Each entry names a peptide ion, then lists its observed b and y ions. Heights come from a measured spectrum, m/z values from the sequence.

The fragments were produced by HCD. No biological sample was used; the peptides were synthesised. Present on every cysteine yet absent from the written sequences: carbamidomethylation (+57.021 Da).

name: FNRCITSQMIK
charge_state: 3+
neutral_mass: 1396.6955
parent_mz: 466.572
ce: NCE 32
mass: [147.113, 209.614, 260.197, 262.119, 289.629, 346.171, 391.237, 396.695, 418.220, 440.211, 519.296, 568.799, 578.250, 606.328, 625.821, 691.334, 707.376, 792.382, 820.460, 879.414, 1007.473]
intensity: [67, 3, 43, 9, 17, 3, 41, 8, 28, 3, 19, 26, 65, 97, 65, 27, 100, 7, 6, 3, 8]
assignment: ["y1+", "b3++", "y2+", "b2+", "b4++", "b5++", "y3+", "b6++", "b3+", "b7++", "y4+", "y9++", "b4+", "y5+", "y10++", "b5+", "y6+", "b6+", "y7+", "b7+", "b8+"]

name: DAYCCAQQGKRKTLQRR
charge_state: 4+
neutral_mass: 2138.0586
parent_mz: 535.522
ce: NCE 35
mass: [166.114, 175.119, 187.071, 286.685, 319.874, 331.220, 337.209, 350.135, 362.572, 381.579, 401.256, 424.265, 459.279, 466.952, 490.631, 510.165, 543.354, 543.974, 571.865, 572.363, 597.318, 635.894, 651.672, 655.656, 675.351, 699.924, 735.442, 815.458, 895.473]
intensity: [1, 11, 11, 1, 1, 1, 1, 4, 1, 1, 1, 2, 1, 4, 18, 1, 1, 66, 2, 1, 100, 2, 42, 1, 1, 2, 3, 3, 1]
assignment: ["y2++", "y1+", "b2+", "y4++", "y7+++", "y2+", "y5++", "b3+", "y8+++", "y9+++", "y6++", "y10+++", "y3+", "y11+++", "y12+++", "b4+", "y8++", "y13+++", "y9++", "y4+", "y14+++", "y10++", "y15+++", "b16+++", "y16+++", "y11++", "y12++", "y13++", "y14++"]

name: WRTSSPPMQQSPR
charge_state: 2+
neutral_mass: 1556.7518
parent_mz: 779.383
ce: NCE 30
mass: [175.119, 272.172, 343.188, 618.299, 643.801, 940.467, 1027.499, 1215.579, 1286.595]
intensity: [45, 21, 49, 31, 25, 95, 29, 100, 36]
assignment: ["y1+", "y2+", "b2+", "b5+", "b11++", "y8+", "y9+", "y11+", "b11+"]

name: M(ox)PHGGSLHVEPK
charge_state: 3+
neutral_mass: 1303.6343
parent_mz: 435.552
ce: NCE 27
mass: [147.113, 244.166, 245.095, 305.171, 417.190, 462.251, 472.277, 530.780, 696.313, 923.495]
intensity: [25, 100, 27, 16, 36, 21, 18, 77, 15, 10]
assignment: ["y1+", "y2+", "b2+", "y5++", "b8++", "y9++", "y4+", "y10++", "b7+", "y9+"]

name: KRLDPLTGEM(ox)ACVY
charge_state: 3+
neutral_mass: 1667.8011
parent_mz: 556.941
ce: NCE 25
mass: [182.081, 257.161, 281.150, 362.229, 505.785, 513.314, 579.303, 614.821, 694.837, 723.451, 744.371, 770.860, 824.499, 1228.635]
intensity: [80, 2, 18, 3, 4, 8, 20, 41, 82, 2, 100, 3, 1, 1]
assignment: ["y1+", "b4++", "y2+", "b6++", "b9++", "b4+", "b10++", "b11++", "b12++", "b6+", "b13++", "y13++", "b7+", "b11+"]

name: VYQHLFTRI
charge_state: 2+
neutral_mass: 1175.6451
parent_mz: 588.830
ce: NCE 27
mass: [263.139, 288.203, 389.251, 391.198, 393.735, 457.764, 523.283, 528.257, 536.319, 539.296, 641.341, 649.403, 786.462, 788.409, 889.457, 914.521, 1077.584]
intensity: [24, 8, 13, 14, 42, 27, 22, 19, 67, 63, 20, 65, 100, 4, 2, 57, 6]
assignment: ["b2+", "y2+", "y3+", "b3+", "y6++", "y7++", "b8++", "b4+", "y4+", "y8++", "b5+", "y5+", "y6+", "b6+", "b7+", "y7+", "y8+"]

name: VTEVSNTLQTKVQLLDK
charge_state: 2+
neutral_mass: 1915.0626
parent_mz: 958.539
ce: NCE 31
mass: [147.113, 201.123, 262.140, 330.166, 375.224, 429.234, 488.308, 516.266, 616.366, 700.909, 715.435, 731.357, 744.425, 771.430, 793.959, 843.530, 858.481, 909.004, 944.578, 972.500, 1072.636, 1185.720, 1286.768, 1300.711, 1400.811, 1428.769, 1487.843, 1541.853]
intensity: [35, 63, 81, 100, 63, 25, 51, 9, 33, 10, 31, 7, 60, 8, 52, 22, 42, 32, 60, 7, 61, 58, 43, 27, 30, 19, 77, 17]
assignment: ["y1+", "b2+", "y2+", "b3+", "y3+", "b4+", "y4+", "b5+", "y5+", "y12++", "y6+", "b7+", "y13++", "b14++", "y14++", "y7+", "y15++", "y16++", "y8+", "b9+", "y9+", "y10+", "y11+", "b12+", "y12+", "b13+", "y13+", "b14+"]

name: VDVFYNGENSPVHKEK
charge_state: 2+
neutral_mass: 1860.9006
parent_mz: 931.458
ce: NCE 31
mass: [147.113, 215.103, 276.155, 314.171, 404.250, 461.239, 541.309, 619.810, 701.341, 737.430, 774.876, 938.505, 1067.548, 1124.569, 1238.612, 1401.676]
intensity: [5, 42, 20, 100, 25, 24, 53, 7, 26, 38, 33, 18, 9, 61, 59, 29]
assignment: ["y1+", "b2+", "y2+", "b3+", "y3+", "b4+", "y4+", "y11++", "y12++", "y6+", "y13++", "y8+", "y9+", "y10+", "y11+", "y12+"]

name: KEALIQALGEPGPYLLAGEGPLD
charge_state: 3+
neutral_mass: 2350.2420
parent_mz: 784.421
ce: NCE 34
mass: [134.045, 247.129, 258.145, 329.182, 342.208, 344.182, 377.727, 401.203, 442.266, 555.350, 587.267, 658.304, 683.409, 734.396, 754.446, 771.388, 790.938, 867.530, 924.551, 1053.594, 1207.668]
intensity: [38, 35, 85, 30, 31, 100, 19, 73, 43, 56, 23, 15, 47, 37, 68, 11, 29, 46, 22, 98, 14]
assignment: ["y1+", "y2+", "b2+", "b3+", "b6++", "y3+", "b7++", "y4+", "b4+", "b5+", "y6+", "y7+", "b6+", "b14++", "b7+", "y8+", "b15++", "b8+", "b9+", "b10+", "b12+"]

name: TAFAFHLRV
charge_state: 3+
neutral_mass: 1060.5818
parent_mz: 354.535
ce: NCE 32
mass: [173.092, 262.669, 274.187, 336.203, 338.166, 371.722, 387.271, 445.256, 524.330, 671.399, 742.436, 889.504]
intensity: [21, 83, 12, 42, 5, 30, 58, 9, 100, 92, 95, 6]
assignment: ["b2+", "y4++", "y2+", "y5++", "b6++", "y6++", "y3+", "y7++", "y4+", "y5+", "y6+", "y7+"]